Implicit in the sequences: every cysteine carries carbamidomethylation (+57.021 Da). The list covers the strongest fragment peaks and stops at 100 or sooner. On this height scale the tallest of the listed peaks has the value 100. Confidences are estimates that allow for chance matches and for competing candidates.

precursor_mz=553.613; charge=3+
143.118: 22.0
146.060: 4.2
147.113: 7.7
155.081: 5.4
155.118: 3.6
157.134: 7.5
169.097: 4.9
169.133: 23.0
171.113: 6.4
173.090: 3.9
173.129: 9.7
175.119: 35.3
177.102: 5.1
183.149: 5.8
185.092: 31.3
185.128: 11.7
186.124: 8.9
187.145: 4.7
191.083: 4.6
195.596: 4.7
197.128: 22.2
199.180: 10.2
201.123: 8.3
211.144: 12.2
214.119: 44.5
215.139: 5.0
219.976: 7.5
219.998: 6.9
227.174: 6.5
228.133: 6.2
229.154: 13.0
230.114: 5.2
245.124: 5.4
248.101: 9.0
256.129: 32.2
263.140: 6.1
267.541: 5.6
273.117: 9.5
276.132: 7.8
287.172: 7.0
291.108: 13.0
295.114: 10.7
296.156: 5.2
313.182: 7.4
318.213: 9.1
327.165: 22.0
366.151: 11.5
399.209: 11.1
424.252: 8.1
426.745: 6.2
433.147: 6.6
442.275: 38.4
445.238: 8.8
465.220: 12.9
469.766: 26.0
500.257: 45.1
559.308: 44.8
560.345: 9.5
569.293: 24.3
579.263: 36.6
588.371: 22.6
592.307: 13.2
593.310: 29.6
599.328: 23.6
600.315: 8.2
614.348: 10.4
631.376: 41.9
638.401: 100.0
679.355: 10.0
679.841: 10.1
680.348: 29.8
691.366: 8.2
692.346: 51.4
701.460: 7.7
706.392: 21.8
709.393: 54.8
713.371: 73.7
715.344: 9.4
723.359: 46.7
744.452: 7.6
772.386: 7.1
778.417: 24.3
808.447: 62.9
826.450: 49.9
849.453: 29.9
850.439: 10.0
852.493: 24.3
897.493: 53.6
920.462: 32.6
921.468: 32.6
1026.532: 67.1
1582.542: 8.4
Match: (carb)-GLSGFQEALNVTSHR (near certain, 99%)
Molecular formula: C70H111N23O24
Matched intensity: 30%
Organism: Homo sapiens
Residues the ladder does not order: G1-L2, G4-Q6, S13-H14
Explained peaks:
- y1, 175.119
- a2, 186.124
- b2, 214.119
- y3, 399.209
- y4, 500.257
- y5, 599.328
- y12(2+), 679.841
- y6, 713.371
- y13(2+), 723.359
- y7-H2O, 808.447
- y7, 826.450
- y8, 897.493
- y9, 1026.532

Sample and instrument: The origin of the sample is Homo sapiens. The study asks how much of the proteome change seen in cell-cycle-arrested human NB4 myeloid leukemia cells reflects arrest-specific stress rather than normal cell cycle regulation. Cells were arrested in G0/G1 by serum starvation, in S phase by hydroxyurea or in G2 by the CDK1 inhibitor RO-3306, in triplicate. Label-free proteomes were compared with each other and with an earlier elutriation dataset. Sample conditions: strain: NB4; material: cells; medium: RPMI-1640; method: label-free nanoLC-MS/MS, Q Exactive, Top10 HCD. Peptides were produced with trypsin as the protease. Fragmentation technique: HCD.